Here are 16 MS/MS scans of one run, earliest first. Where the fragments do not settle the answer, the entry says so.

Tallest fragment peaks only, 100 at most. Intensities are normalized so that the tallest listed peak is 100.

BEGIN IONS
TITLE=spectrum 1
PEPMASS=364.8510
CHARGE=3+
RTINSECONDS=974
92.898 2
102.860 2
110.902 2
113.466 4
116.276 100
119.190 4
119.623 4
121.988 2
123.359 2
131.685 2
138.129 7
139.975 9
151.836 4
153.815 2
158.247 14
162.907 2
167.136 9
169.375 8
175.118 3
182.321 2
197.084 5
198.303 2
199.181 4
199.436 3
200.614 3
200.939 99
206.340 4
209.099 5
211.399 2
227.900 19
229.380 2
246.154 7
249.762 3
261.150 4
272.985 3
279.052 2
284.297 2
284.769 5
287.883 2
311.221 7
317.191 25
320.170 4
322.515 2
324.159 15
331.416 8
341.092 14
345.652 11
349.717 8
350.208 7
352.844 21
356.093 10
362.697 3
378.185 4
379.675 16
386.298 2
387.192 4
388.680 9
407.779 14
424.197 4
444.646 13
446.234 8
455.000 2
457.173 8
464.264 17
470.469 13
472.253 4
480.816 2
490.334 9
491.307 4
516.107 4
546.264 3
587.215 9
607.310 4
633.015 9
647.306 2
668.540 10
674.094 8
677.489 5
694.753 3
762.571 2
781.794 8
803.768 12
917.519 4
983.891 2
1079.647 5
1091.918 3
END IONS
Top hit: YRPETEAAR (confidence 0.90)
Precursor mass error: -4.4 ppm
Ions assigned: 317.191 is y3; 379.675 is b6-H2O++; 324.159 is b5++; 388.680 is b6++; 446.234 is y4; 246.154 is y2; 424.197 is b7++; 320.170 is b2; 378.185 is y7-H2O++; 387.192 is y7++; 175.118 is y1; 546.264 is b4; 647.306 is b5

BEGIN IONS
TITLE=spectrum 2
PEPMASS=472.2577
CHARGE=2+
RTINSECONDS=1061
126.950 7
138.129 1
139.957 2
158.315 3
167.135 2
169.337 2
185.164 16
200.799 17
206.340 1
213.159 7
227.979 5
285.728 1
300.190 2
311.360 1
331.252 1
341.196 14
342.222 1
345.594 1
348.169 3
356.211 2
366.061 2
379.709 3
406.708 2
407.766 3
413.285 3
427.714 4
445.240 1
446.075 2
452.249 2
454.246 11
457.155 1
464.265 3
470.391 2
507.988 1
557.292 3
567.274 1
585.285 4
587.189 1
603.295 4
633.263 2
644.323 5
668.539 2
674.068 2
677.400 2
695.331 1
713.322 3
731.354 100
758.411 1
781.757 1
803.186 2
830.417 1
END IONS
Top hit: LVSSSEPPK (confidence 0.99)
Precursor mass error: -1.4 ppm
Ions assigned: 731.354 is y7; 185.164 is a2; 213.159 is b2; 644.323 is y6; 585.285 is b6-H2O; 603.295 is b6; 557.292 is y5; 300.190 is b3; 452.249 is y4-H2O; 406.708 is y8-H2O++; 830.417 is y8

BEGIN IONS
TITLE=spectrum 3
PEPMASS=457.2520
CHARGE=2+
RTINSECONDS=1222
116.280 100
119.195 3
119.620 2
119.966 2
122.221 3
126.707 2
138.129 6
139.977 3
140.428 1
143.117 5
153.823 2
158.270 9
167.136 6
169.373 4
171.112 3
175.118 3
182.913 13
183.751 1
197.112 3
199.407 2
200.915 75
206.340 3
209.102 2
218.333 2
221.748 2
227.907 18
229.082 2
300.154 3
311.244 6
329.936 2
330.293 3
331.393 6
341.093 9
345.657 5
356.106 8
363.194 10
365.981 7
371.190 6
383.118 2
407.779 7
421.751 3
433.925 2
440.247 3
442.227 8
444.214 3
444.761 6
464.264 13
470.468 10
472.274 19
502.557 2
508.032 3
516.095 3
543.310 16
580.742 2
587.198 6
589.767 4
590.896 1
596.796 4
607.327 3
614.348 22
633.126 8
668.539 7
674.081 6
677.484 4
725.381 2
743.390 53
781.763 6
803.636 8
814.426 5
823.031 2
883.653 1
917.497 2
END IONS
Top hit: VAEAAPLDK (confidence 0.99)
Precursor mass error: -2.4 ppm
Ions assigned: 743.390 is y7; 614.348 is y6; 472.274 is y4; 543.310 is y5; 363.194 is y7-H2O++; 442.227 is b5; 371.190 is b4; 143.117 is a2; 814.426 is y8; 300.154 is b3; 171.112 is b2; 725.381 is y7-H2O

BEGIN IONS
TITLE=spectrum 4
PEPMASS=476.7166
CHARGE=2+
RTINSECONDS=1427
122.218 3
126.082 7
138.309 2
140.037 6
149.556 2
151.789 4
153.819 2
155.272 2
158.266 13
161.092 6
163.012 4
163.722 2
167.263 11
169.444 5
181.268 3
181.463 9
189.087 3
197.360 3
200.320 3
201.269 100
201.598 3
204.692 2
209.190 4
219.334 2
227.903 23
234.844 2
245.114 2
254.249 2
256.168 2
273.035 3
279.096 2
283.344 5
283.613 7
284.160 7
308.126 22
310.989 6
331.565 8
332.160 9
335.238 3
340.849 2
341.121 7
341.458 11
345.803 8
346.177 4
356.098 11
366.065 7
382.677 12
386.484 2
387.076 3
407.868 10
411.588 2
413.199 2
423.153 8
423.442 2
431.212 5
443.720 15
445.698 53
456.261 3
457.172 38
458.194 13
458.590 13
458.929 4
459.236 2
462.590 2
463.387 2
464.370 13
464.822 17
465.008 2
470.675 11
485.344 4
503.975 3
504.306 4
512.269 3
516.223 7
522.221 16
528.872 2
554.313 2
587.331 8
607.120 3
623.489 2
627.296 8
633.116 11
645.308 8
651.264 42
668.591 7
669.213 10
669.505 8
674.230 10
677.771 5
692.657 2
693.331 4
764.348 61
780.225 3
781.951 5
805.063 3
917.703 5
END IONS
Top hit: TSIEVDC[+58.0055]K (confidence 0.90)
Ions assigned: 764.348 is y6; 651.264 is y5; 308.126 is y2; 522.221 is y4; 382.677 is y6++; 627.296 is b6-H2O; 645.308 is b6; 423.153 is y3; 284.160 is b3-H2O; 161.092 is a2; 431.212 is b4; 189.087 is b2; 512.269 is b5-H2O; 413.199 is b4-H2O

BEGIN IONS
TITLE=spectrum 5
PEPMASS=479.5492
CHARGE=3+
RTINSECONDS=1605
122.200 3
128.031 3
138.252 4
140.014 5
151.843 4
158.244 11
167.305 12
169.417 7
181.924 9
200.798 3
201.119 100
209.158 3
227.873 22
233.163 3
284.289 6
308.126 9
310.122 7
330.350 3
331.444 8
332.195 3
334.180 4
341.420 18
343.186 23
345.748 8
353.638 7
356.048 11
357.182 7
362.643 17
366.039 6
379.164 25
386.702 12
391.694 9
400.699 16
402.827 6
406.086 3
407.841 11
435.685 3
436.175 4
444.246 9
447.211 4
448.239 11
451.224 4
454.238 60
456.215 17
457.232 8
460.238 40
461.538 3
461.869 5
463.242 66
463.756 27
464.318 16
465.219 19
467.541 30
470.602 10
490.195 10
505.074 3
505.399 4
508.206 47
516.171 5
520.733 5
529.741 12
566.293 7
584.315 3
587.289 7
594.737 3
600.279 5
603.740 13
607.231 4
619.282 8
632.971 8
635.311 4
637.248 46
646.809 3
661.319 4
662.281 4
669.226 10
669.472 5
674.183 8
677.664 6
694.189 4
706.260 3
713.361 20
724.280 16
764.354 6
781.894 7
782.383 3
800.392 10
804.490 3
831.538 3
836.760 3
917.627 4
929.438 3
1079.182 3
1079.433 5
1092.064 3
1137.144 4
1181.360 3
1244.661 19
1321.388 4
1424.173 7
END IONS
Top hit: LVHTDFSEEAC[+58.0055]K (confidence 0.90)
Ions assigned: 508.206 is y4; 637.248 is y5; 379.164 is y3; 713.361 is b6; 465.219 is b8++; 362.643 is y6++; 456.215 is b8-H2O++; 400.699 is b7++; 724.280 is y6; 603.740 is y10-H2O++; 529.741 is b9++; 490.195 is y4-H2O; 800.392 is b7; 308.126 is y2; 391.694 is b7-H2O++; 566.293 is b5; 310.122 is y5-H2O++; 357.182 is b6++; 353.638 is y6-H2O++; 520.733 is b9-H2O++; 436.175 is y7++; 662.281 is y11++; 782.383 is b7-H2O; 929.438 is b8

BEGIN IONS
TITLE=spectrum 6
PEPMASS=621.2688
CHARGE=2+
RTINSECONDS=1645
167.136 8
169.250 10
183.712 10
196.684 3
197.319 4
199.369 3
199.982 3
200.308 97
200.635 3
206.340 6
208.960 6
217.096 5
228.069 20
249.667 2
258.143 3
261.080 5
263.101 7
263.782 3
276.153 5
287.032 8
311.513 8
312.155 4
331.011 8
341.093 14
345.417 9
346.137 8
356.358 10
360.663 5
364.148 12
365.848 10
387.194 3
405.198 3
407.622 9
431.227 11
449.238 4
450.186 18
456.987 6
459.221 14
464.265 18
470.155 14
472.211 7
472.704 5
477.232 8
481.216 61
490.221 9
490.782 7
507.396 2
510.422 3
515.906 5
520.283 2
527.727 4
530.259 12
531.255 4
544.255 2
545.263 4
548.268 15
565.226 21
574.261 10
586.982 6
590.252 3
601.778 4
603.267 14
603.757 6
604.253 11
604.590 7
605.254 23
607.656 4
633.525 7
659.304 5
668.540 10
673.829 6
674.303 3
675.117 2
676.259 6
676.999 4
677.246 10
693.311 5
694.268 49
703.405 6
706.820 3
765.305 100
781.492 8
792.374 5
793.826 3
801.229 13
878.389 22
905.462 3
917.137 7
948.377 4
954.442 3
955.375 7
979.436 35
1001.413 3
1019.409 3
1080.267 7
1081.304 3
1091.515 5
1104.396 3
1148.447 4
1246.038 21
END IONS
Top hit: FDTLAEC[+58.0055]EQK (confidence 0.90)
Ions assigned: 765.305 is y6; 481.216 is y8-H2O++; 694.268 is y5; 979.436 is y8; 878.389 is y7; 565.226 is y4; 548.268 is b5; 459.221 is b4-H2O; 530.259 is b5-H2O; 364.148 is b3; 677.246 is y5-NH3; 490.221 is y8++; 346.137 is b3-H2O; 477.232 is b4; 263.101 is b2; 676.259 is y5-H2O; 659.304 is b6-H2O; 449.238 is a4; 258.143 is y2-NH3

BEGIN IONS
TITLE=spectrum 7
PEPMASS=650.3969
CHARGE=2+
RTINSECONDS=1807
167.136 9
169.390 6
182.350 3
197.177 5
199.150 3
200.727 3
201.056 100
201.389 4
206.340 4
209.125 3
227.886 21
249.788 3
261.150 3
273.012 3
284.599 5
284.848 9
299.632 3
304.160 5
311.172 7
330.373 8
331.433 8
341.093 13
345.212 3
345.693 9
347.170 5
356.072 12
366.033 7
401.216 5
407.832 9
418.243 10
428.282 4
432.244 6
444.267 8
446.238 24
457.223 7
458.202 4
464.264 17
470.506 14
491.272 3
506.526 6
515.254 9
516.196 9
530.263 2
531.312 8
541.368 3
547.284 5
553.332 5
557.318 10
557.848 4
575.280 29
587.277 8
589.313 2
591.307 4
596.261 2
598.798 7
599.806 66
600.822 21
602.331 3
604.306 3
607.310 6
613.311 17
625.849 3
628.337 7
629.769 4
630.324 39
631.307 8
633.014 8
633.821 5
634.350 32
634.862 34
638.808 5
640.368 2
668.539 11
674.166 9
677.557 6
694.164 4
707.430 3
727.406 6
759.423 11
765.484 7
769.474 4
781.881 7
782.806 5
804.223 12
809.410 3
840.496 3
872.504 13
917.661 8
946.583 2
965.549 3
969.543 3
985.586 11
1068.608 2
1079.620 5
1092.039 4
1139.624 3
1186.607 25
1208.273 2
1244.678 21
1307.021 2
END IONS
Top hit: VSKLLLDVSPTK (confidence 0.90)
Precursor mass error: -1.3 ppm
Ions assigned: 872.504 is y8; 759.423 is y7; 985.586 is y9; 531.312 is y5; 432.244 is y4; 428.282 is b4; 769.474 is b7; 541.368 is b5; 345.212 is y3

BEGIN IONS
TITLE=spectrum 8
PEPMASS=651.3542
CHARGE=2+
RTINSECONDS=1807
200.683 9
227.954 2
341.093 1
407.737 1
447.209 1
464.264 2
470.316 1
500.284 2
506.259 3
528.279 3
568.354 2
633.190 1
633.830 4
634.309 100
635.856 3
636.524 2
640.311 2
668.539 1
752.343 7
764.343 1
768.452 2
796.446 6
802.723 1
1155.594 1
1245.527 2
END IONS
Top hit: RVLGAAPMPFDK (confidence 0.90)
Precursor mass error: -1.8 ppm
Ions assigned: 796.446 is b8; 506.259 is y4; 768.452 is a8; 568.354 is b6; 1155.594 is b11

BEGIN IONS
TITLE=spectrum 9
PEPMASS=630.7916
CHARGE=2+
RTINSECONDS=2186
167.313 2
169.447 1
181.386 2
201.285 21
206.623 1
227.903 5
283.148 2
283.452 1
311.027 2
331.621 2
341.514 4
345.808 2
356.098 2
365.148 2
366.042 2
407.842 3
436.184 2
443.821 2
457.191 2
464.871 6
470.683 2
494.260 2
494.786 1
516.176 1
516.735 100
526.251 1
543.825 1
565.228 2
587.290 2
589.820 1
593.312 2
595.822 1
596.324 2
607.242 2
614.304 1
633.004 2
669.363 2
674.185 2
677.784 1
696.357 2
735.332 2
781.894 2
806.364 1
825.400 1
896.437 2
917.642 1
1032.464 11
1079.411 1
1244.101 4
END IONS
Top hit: DIPEAVAEAC[+58.0055]GK (confidence 0.90)
Ions assigned: 516.735 is y10++; 1032.464 is y10; 565.228 is y5; 436.184 is y4; 735.332 is y7; 696.357 is b7; 365.148 is y3; 896.437 is b9; 825.400 is b8; 806.364 is y8; 526.251 is b5

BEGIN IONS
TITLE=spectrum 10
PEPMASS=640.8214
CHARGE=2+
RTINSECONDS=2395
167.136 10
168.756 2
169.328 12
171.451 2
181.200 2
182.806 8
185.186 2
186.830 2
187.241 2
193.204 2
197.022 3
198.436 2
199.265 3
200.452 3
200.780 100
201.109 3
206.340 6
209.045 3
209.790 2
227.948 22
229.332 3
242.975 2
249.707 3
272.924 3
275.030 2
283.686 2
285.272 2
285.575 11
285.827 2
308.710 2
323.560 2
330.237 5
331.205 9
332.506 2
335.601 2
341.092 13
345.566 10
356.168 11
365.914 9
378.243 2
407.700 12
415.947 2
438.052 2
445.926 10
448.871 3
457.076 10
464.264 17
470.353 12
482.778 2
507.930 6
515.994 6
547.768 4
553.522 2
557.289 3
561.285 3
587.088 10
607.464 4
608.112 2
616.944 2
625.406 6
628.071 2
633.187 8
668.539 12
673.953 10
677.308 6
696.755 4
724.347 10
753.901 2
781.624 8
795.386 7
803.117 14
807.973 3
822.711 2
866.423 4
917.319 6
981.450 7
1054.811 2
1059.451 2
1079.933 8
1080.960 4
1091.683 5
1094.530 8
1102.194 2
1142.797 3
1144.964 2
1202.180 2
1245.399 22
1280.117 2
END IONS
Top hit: SVLDAAYDAIDK (confidence 0.90)
Precursor mass error: -1.1 ppm
Ions assigned: 724.347 is y6; 1094.530 is y10; 795.386 is y7; 981.450 is y9; 866.423 is y8; 547.768 is y10++; 561.285 is y5; 557.289 is b6

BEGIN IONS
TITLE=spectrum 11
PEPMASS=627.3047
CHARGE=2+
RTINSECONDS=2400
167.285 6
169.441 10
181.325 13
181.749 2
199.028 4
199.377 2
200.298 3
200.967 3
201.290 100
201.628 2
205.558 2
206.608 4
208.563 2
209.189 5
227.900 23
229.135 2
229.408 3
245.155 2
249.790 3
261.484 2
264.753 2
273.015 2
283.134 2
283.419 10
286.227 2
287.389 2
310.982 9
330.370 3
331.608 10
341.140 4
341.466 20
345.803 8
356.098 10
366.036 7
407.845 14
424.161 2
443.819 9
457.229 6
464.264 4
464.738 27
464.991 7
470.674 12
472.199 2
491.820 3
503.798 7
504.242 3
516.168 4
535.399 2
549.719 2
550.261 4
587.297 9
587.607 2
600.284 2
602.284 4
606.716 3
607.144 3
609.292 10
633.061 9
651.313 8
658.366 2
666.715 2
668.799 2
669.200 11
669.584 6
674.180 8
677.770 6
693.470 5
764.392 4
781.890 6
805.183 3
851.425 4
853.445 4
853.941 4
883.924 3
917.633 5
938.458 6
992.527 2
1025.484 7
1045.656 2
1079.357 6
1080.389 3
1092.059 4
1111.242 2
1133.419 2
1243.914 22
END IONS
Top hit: DLSSSLTC[+58.0055]TLR (confidence 0.90)
Ions assigned: 651.313 is y5; 1025.484 is y9; 938.458 is y8; 764.392 is y6; 550.261 is y4; 851.425 is y7; 504.242 is y9-H2O++; 472.199 is b5-H2O

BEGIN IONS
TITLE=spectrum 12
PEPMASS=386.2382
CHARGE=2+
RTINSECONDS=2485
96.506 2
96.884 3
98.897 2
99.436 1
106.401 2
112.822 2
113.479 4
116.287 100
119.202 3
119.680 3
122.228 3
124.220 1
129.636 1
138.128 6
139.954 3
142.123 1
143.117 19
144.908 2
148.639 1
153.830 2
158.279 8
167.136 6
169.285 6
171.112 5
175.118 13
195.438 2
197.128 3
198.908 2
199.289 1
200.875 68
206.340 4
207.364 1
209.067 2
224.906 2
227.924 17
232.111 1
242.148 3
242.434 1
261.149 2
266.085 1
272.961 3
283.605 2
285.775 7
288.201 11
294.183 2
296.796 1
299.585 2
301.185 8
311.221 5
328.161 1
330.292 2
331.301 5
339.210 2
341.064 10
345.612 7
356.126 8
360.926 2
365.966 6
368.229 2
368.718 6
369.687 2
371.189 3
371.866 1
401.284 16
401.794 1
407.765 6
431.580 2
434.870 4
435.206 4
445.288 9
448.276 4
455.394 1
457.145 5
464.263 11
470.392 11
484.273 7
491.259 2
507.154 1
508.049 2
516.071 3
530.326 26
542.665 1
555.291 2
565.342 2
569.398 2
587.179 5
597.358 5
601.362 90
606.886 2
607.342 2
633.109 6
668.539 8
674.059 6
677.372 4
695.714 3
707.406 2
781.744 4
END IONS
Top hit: GLAELLR (confidence 0.50) or something unlisted (confidence 0.50)
Ions assigned: 601.362 is y5; 530.326 is y4; 143.117 is a2; 401.284 is y3; 175.118 is y1; 288.201 is y2; 301.185 is y5++; 484.273 is b5; 597.358 is b6; 171.112 is b2; 371.189 is b4; 242.148 is b3

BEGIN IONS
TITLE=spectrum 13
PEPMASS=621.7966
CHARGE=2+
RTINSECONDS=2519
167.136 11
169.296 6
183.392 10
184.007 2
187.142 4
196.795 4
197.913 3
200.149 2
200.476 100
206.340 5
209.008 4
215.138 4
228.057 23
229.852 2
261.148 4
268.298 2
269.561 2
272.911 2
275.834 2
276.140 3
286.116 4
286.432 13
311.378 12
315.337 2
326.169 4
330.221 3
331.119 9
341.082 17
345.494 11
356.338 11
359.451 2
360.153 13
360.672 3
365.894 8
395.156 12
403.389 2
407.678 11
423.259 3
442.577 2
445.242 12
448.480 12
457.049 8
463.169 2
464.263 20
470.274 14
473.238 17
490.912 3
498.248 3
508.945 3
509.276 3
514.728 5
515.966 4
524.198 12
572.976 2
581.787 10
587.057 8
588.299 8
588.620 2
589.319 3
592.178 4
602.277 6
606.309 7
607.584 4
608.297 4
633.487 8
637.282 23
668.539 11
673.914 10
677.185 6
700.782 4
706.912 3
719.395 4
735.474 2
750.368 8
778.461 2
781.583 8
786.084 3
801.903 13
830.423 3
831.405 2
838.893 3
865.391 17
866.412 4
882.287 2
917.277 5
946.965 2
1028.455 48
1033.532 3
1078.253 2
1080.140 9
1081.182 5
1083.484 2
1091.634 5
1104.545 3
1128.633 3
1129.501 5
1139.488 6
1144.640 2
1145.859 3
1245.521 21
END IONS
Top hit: LTYDIIESC[+58.0055]K (confidence 0.90)
Ions assigned: 1028.455 is y8; 637.282 is y5; 865.391 is y7; 395.156 is y3; 524.198 is y4; 750.368 is y6; 588.299 is b5-H2O; 606.309 is b5; 514.728 is y8++; 1129.501 is y9; 719.395 is b6; 215.138 is b2; 187.142 is a2; 830.423 is b7-H2O

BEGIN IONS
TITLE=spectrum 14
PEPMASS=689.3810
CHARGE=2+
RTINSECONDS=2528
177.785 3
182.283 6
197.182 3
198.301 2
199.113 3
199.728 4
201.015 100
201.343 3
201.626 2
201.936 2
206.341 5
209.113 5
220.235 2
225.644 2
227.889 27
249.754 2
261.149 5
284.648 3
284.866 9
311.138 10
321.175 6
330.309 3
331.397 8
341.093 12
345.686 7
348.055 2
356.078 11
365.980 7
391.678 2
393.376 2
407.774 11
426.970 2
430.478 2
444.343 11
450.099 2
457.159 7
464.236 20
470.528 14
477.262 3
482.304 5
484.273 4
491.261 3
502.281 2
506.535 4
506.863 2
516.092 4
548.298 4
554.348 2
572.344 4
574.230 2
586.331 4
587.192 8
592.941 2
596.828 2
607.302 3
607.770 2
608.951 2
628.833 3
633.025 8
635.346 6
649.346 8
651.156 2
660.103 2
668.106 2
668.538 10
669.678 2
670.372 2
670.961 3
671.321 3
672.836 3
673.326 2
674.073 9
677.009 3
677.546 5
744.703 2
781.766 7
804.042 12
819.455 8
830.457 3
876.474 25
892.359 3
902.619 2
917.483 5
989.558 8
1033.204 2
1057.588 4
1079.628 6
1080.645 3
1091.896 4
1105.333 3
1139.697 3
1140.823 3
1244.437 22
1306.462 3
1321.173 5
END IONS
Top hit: TSSIIGGITAGVSSK (confidence 0.90)
Precursor mass error: -2.7 ppm
Ions assigned: 876.474 is y10; 989.558 is y11; 819.455 is y9; 649.346 is y7; 321.175 is y3; 1057.588 is b12; 484.273 is b5-H2O; 548.298 is y6; 586.331 is y13-H2O++; 477.262 is y5; 830.457 is b9; 502.281 is b5

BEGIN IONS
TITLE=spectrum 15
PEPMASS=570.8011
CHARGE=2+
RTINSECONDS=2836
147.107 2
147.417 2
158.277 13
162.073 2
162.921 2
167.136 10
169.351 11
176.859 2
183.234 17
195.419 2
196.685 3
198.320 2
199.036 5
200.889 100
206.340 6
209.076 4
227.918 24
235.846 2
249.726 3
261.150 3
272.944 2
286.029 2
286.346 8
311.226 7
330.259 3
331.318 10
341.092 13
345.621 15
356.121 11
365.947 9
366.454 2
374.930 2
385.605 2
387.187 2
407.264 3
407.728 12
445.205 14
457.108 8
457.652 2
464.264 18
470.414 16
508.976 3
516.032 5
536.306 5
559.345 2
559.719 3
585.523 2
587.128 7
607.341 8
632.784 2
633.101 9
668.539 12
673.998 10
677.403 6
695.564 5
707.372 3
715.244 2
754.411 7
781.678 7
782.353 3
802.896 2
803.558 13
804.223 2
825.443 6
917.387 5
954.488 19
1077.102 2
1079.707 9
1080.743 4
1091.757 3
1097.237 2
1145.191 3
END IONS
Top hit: SVEAFAEFIK (confidence 0.90)
Precursor mass error: +1.2 ppm
Ions assigned: 954.488 is y8; 607.341 is y5; 754.411 is y6; 825.443 is y7; 536.306 is y4; 407.264 is y3; 387.187 is b4

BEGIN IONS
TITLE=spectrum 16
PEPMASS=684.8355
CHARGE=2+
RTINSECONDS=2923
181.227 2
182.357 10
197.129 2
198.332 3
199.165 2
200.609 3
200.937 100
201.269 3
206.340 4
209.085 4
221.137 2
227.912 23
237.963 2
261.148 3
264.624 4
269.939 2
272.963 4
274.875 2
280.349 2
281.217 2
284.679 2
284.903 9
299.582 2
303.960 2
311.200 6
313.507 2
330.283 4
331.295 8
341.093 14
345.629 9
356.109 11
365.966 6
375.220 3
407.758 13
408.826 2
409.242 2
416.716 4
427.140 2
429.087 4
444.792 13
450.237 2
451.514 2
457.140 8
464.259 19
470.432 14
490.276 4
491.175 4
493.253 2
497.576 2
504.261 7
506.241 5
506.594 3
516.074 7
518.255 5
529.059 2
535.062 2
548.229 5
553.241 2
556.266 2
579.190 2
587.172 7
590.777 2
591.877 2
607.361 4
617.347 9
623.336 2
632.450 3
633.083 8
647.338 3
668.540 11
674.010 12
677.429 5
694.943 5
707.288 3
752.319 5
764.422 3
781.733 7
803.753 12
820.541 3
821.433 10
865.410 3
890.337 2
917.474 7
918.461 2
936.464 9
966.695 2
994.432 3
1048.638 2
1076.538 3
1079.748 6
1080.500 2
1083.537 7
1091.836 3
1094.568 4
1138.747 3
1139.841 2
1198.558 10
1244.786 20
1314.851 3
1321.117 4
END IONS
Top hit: GIDFDGFIEDLK (confidence 0.90)
Precursor mass error: -3.2 ppm
Ions assigned: 821.433 is y7; 1198.558 is y10; 936.464 is y8; 617.347 is y5; 504.261 is y4; 1083.537 is y9; 548.229 is b5; 752.319 is b7; 764.422 is y6; 375.220 is y3; 865.410 is b8; 590.777 is y10-H2O++; 918.461 is y8-H2O

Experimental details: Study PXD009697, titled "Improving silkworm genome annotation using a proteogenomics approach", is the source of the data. The sample is from Bombyx mori. The enzyme used for digestion was trypsin. For these measurements the instrument was LTQ Orbitrap.